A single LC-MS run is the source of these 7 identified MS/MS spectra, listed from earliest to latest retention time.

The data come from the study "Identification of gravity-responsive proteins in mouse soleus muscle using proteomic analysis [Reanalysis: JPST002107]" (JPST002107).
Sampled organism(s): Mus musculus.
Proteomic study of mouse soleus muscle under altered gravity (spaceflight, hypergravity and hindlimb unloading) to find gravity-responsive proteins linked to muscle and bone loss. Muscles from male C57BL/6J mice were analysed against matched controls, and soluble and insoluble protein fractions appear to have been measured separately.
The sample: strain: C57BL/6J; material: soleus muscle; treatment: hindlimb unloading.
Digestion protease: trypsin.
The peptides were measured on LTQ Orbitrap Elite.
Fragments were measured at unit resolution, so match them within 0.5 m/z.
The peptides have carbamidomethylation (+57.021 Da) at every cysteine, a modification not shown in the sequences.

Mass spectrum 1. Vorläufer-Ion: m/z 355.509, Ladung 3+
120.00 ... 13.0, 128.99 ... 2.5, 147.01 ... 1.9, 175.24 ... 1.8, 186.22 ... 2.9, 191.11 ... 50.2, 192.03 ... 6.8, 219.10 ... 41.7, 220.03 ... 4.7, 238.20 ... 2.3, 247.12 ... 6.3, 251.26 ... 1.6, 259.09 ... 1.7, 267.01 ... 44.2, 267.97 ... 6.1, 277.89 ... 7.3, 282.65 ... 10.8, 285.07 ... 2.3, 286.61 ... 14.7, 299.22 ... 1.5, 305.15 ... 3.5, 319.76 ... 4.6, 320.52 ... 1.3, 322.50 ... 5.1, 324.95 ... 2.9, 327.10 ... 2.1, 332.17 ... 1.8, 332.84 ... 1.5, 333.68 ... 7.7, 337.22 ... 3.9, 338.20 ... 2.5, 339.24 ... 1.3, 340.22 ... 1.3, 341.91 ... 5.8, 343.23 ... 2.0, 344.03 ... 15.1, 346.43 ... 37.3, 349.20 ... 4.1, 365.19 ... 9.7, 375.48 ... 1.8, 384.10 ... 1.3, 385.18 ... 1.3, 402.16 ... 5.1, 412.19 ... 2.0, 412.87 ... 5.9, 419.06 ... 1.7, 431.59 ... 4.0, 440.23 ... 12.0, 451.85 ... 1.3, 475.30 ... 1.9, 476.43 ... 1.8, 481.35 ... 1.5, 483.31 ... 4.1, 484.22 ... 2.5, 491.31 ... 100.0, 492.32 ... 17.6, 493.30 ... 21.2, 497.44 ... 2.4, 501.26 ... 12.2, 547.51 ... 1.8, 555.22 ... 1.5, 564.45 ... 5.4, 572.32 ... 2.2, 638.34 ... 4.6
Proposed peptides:
1. EELEATSTGK | highly likely, 90%
Peak assignments: 247.12 y(5)^2, 282.65 y(6)^2, 286.61 b(5)^2, 305.15 y(3), 344.03 a(3), 483.31 b(4)-H2O, 493.30 y(5), 501.26 b(4), 564.45 y(6), 572.32 b(5)

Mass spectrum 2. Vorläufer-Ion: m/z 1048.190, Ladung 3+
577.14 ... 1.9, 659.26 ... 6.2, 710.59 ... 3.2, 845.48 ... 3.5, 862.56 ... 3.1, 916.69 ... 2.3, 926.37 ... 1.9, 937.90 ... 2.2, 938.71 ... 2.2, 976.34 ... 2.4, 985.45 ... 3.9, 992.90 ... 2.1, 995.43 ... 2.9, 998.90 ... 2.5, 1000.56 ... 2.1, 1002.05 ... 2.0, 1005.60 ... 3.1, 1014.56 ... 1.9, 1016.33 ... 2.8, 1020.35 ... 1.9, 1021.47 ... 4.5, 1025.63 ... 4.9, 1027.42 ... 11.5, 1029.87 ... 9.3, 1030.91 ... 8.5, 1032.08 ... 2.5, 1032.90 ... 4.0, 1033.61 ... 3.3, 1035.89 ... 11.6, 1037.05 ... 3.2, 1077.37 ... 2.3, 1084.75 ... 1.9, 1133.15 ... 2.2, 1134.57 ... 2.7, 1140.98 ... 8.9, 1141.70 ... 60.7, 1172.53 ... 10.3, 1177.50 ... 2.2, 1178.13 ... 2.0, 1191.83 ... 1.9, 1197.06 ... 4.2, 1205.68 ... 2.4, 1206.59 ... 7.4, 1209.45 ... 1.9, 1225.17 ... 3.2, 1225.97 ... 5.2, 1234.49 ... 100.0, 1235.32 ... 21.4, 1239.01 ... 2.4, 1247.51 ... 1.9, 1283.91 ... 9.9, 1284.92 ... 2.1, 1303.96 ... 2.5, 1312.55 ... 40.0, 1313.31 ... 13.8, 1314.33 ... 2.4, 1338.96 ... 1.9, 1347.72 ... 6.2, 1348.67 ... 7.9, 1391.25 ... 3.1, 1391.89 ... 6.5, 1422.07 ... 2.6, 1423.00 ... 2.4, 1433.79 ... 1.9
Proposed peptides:
1. CSNSAGVGEPSETTEVTVVGDKLDIPKAPGK | highly likely, 90%
Peak assignments: 659.26 b(7)-NH3, 710.59 y(7), 938.71 y(9), 1029.87 b(21)-H2O^2, 1140.98 y(22)^2, 1205.68 y(23)^2, 1234.49 y(24)^2, 1283.91 y(25)^2, 1312.55 y(26)^2, 1347.72 y(27)^2, 1391.25 y(28)^2

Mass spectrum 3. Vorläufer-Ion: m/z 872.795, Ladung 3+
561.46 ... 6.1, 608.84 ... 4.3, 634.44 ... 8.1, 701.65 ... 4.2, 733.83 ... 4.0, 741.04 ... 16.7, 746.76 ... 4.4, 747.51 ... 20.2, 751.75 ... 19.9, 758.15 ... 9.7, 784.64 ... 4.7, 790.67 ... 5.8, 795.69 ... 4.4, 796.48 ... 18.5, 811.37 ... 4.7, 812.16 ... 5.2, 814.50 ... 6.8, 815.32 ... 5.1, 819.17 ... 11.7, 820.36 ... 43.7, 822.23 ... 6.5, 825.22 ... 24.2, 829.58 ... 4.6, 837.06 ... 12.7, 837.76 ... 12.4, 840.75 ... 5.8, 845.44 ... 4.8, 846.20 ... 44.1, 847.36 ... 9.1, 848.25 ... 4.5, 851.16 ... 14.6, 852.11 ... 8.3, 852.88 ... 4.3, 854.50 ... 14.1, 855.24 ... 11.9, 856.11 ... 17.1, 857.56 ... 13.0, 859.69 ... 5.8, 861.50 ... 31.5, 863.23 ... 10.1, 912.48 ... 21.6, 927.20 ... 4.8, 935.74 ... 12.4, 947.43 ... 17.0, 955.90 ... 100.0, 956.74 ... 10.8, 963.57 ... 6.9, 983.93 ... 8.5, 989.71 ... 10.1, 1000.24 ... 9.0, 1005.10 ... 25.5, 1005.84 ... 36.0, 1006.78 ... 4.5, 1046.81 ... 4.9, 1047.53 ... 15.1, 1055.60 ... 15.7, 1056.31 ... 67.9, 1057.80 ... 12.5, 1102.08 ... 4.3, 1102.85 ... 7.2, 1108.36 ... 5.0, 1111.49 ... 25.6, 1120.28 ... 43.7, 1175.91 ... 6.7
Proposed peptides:
1. GSSFQTVSALHRENLNKLMTNLR | almost certain, 99%
Peak assignments: 634.44 y(5), 747.51 y(6), 751.75 y(12)^2, 758.15 b(14)^2, 814.50 b(15)^2, 820.36 y(13)^2, 857.56 y(7)-H2O, 912.48 y(15)^2, 935.74 b(17)^2, 955.90 y(16)^2, 989.71 y(8), 1005.10 y(17)^2, 1055.60 y(18)^2, 1057.80 b(19)^2, 1108.36 b(20)^2

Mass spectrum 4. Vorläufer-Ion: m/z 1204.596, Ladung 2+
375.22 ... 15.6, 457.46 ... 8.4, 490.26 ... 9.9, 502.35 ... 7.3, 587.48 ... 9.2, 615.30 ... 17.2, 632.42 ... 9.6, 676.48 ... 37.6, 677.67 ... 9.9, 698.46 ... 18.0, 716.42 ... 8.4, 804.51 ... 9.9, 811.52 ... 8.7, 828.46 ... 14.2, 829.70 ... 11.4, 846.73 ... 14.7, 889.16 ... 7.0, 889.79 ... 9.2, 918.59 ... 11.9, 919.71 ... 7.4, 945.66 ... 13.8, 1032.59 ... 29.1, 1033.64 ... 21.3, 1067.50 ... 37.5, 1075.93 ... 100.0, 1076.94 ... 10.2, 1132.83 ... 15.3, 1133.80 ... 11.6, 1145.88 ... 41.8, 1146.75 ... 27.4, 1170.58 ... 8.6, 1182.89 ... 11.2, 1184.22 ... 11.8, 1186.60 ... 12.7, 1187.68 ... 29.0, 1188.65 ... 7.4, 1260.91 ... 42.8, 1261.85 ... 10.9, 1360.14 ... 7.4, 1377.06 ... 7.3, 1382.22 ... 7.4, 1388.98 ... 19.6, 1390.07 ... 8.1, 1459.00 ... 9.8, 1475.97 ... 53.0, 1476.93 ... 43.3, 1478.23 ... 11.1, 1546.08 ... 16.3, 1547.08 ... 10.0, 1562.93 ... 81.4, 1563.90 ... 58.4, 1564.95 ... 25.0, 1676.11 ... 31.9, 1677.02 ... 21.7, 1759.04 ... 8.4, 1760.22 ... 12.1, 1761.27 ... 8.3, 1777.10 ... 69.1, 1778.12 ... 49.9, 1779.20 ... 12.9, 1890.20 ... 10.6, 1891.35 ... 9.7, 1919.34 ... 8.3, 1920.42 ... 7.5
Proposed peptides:
1. SGNPYITLSSQDINNKWDTVR | almost certain, 99%
Peak assignments: 375.22 y(3), 490.26 y(4), 502.35 b(5)-NH3, 615.30 b(6)-NH3, 632.42 b(6), 676.48 y(5), 677.67 y(5)+i, 716.42 b(7)-NH3, 804.51 y(6), 828.46 b(8)-H2O, 846.73 b(8), 889.16 y(15)^2, 918.59 y(7), 919.71 y(7)+i, 945.66 y(16)^2, 1032.59 y(8), 1033.64 y(8)+i, 1075.93 y(18)^2, 1132.83 y(19)^2, 1145.88 y(9), 1146.75 y(9)+i, 1260.91 y(10), 1261.85 y(10)+i, 1360.14 b(13)-NH3, 1377.06 b(13), 1388.98 y(11), 1390.07 y(11)+i, 1459.00 y(12)-NH3, 1475.97 y(12), 1476.93 y(12)+i, 1562.93 y(13), 1563.90 y(13)+i, 1676.11 y(14), 1677.02 y(14)+i, 1759.04 y(15)-H2O, 1777.10 y(15), 1778.12 y(15)+i, 1890.20 y(16), 1891.35 y(16)+i, 1919.34 b(17), 1920.42 b(17)+i

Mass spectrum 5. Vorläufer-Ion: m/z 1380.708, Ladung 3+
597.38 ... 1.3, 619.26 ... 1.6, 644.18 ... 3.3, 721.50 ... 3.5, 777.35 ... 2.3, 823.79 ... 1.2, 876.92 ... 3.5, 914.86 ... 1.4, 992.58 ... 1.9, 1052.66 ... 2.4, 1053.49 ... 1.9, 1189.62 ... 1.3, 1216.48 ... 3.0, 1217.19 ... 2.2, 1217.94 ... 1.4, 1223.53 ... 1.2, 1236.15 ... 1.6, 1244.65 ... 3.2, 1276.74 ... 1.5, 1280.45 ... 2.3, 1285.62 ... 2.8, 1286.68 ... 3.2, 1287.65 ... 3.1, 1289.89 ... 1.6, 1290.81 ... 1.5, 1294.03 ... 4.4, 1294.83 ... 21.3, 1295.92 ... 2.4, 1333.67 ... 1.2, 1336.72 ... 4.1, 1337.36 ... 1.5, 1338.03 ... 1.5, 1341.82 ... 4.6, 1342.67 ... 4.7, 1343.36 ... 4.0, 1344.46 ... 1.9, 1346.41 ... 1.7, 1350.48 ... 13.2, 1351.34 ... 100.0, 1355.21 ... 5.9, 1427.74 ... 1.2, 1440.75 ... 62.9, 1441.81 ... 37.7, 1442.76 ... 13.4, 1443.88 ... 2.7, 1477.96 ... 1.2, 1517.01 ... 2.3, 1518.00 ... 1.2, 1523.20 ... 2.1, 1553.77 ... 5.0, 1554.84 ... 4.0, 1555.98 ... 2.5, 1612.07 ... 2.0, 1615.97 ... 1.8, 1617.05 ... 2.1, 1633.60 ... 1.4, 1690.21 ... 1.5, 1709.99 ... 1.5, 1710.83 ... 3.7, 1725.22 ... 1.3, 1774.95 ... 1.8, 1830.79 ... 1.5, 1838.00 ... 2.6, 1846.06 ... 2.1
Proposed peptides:
1. LKSHPSAPWTGQIIVTEEEPTEGVIPGPPTDLSVTEATR | highly likely, 90%
Peak assignments: 721.50 b(7), 777.35 y(15)^2, 1052.66 b(19)^2, 1244.65 b(23)^2, 1286.68 y(12), 1287.65 y(12)+i, 1294.03 b(24)^2, 1341.82 b(25)-H2O^2, 1350.48 b(25)^2, 1440.75 y(14), 1441.81 y(14)+i, 1517.01 b(14), 1518.00 b(14)+i, 1553.77 y(15), 1554.84 y(15)+i, 1838.00 y(35)^2, 1846.06 b(17)

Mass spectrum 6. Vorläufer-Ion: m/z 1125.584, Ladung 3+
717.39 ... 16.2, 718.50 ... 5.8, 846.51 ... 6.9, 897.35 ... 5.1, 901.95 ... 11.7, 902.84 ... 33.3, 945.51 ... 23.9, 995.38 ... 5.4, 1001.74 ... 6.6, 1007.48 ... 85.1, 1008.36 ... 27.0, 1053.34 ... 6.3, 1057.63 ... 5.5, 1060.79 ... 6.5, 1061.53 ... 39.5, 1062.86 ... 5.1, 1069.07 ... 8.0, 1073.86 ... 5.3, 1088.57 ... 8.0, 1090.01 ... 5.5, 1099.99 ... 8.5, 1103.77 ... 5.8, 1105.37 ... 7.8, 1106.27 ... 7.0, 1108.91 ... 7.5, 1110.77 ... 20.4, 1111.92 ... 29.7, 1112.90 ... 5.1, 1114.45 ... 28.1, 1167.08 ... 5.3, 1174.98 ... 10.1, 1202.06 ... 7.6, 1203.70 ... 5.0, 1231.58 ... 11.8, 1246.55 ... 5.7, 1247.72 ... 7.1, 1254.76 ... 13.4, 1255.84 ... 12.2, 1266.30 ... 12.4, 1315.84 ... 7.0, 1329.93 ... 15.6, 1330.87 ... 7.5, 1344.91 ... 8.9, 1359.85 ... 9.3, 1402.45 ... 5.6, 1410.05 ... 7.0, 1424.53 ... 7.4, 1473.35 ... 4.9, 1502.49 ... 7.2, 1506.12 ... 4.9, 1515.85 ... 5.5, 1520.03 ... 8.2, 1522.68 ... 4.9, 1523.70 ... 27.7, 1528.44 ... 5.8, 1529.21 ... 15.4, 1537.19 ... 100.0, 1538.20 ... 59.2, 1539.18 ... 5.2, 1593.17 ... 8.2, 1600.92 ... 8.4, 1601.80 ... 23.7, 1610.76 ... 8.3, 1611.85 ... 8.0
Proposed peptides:
1. LLEGEESRINLPIQTFSALNFRETSPEQR | highly likely, 90%
Peak assignments: 717.39 y(6), 718.50 y(6)+i, 846.51 y(7), 897.35 b(8)-NH3, 945.51 y(24)^3, 1007.48 y(26)^3, 1061.53 y(18)^2, 1174.98 y(20)^2, 1231.58 y(21)^2, 1246.55 y(10)-NH3, 1254.76 b(11), 1255.84 b(11)+i, 1329.93 b(23)^2, 1537.19 b(27)^2, 1600.92 b(28)^2

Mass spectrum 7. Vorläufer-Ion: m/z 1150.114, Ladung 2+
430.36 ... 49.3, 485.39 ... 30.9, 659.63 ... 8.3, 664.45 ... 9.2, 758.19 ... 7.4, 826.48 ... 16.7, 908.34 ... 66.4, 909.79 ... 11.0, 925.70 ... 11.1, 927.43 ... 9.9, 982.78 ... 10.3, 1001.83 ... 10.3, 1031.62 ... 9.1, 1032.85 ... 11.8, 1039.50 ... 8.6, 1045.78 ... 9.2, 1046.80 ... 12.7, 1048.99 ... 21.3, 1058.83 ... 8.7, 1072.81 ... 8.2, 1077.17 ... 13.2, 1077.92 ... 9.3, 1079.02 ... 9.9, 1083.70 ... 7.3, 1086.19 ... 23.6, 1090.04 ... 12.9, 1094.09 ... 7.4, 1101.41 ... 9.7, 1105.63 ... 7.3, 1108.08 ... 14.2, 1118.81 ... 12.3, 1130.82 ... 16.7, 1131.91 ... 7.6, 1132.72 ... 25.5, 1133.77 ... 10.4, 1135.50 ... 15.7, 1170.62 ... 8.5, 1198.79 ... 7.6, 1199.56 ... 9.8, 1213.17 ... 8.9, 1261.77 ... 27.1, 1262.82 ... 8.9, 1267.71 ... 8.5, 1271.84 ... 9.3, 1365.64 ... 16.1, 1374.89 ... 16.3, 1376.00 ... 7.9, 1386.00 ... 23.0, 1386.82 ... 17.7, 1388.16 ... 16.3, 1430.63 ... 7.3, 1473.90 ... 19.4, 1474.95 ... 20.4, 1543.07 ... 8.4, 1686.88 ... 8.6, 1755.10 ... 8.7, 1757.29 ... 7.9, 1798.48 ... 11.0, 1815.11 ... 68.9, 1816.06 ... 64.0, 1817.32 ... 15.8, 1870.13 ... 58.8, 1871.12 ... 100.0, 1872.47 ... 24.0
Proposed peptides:
1. LKGADPEDVITGAFKVLDPEGK | highly likely, 90%
Peak assignments: 430.36 y(4), 485.39 b(5), 826.48 b(8), 908.34 y(17)^2, 925.70 b(9), 1077.17 b(21)^2, 1261.77 y(12), 1262.82 y(12)+i, 1267.71 b(13), 1374.89 y(13), 1376.00 y(13)+i, 1473.90 y(14), 1474.95 y(14)+i, 1543.07 b(15), 1755.10 b(17), 1815.11 y(17), 1816.06 y(17)+i, 1870.13 b(18)